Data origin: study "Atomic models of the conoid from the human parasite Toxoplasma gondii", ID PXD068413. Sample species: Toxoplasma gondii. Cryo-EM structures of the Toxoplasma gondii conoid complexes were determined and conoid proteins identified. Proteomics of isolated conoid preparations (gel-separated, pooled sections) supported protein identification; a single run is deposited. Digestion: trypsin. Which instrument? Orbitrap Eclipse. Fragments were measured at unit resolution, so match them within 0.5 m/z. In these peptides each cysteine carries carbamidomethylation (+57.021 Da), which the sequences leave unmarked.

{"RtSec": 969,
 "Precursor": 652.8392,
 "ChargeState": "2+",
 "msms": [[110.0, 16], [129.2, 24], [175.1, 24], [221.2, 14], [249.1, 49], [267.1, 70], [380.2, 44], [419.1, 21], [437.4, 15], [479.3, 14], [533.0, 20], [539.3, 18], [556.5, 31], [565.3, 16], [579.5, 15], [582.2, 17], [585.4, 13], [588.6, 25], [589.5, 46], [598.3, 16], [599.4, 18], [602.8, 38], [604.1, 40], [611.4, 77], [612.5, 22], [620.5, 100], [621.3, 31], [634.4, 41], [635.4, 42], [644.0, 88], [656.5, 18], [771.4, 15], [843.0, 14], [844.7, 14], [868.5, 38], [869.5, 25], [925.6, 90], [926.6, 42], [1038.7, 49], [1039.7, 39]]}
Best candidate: EHIGPSVSVHSR, 99%
PTMs: none
Calculated monoisotopic mass: 1303.6633 Da
Precursor mass error: +0.4 ppm
Organism: Toxoplasma gondii
Measured neutral mass: 1303.664 Da
Residues whose order the peaks leave open: S6-V7, S8-S11
Peak annotations: y1 at 175.1 | y5 at 585.4 | y7 at 771.4 | y8 at 868.5 | y9 at 925.6 | y10 at 1038.7 | y11 2+ at 588.6 | b2 at 267.1 | b3 at 380.2 | b4 at 437.4 | y11-H2O 2+ at 579.5 | b2-H2O at 249.1 | b4-H2O at 419.1 | p-H2O 2+ at 644.0 | immonium H at 110.0 | y8 13C at 869.5 | y9 13C at 926.6 | y10 13C at 1039.7